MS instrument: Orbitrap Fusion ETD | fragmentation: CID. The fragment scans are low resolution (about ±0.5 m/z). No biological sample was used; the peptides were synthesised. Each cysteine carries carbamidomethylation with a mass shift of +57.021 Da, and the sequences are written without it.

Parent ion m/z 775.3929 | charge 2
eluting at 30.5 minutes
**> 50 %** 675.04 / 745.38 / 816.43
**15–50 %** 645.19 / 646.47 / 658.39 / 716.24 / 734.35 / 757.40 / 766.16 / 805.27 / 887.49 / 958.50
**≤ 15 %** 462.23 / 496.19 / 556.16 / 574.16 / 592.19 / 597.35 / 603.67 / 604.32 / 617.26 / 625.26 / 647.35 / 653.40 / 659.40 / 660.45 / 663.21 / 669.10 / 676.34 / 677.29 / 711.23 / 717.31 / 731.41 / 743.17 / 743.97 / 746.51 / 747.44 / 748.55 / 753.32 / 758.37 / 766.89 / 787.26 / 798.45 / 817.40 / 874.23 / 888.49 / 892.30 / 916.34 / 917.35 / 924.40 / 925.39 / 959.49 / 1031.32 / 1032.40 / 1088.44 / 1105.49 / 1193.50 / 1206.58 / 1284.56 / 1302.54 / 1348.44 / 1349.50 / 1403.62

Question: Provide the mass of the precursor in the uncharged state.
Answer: Evaluating 2 × (m/z − 1.00728) gives 1548.771 Da.

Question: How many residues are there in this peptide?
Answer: Peptide length = 15 residues.

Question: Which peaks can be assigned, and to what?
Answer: y_7 (745.38), y_8 (816.43), y_9 (887.49), y_10 (958.50), y_6 (658.39), prec-H2O++ (766.16), b_7-H2O (716.24), b_7 (734.35), b_8 (805.27), b_6-H2O (645.19), y_7 isotope (746.51), b_8-H2O (787.26), y_11 (1105.49), y_8 isotope (817.40), b_9 (892.30), b_6 (663.21), b_9-H2O (874.23), y_4 (462.23), b_5-H2O (574.16), y_9 isotope (888.49), b_13-H2O (1284.56), y_6 isotope (659.40), y_10 isotope (959.49), b_11 (1088.44), y_13++ (653.40), y_12 (1206.58), b_5 (592.19), y_8-H2O (798.45), b_13 (1302.54), b_7-H2O isotope (717.31)

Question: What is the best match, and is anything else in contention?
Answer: {"EDVTM(+15.99)AAASPVTLTK": "99%"}

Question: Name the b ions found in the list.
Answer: b5, b6, b7, b8, b9, b11 and b13.

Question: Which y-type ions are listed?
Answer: y4, y6, y7, y8, y9, y10, y11, y12 and y13.